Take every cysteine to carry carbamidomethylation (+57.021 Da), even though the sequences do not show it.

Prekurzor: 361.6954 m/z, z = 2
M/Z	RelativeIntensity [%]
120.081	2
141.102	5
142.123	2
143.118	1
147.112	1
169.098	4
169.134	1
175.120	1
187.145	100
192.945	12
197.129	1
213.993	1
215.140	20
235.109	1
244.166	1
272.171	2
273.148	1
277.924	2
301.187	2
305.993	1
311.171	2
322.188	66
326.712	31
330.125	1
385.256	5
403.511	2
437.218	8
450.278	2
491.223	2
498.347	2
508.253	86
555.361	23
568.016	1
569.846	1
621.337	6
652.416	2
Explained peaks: 175.120: y1, 322.188: y2, 437.218: y3, 508.253: y4, 621.337: y5, 311.171: y5 2+, 215.140: b2, 491.223: y4-NH3, 197.129: b2-H2O, 187.145: a2, 120.081: F immonium
Call: TIADFR
Match confidence: 0.95
Mods: none; Elemental formula: C32H51N9O10; Error: +0.5 ppm; Intensity explained: 73%; Observed mass: 721.376 Da; Order taken from the database: none

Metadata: Sampled organism(s): Homo sapiens. The peptides come from proteins digested with trypsin. Fragmentation technique: HCD.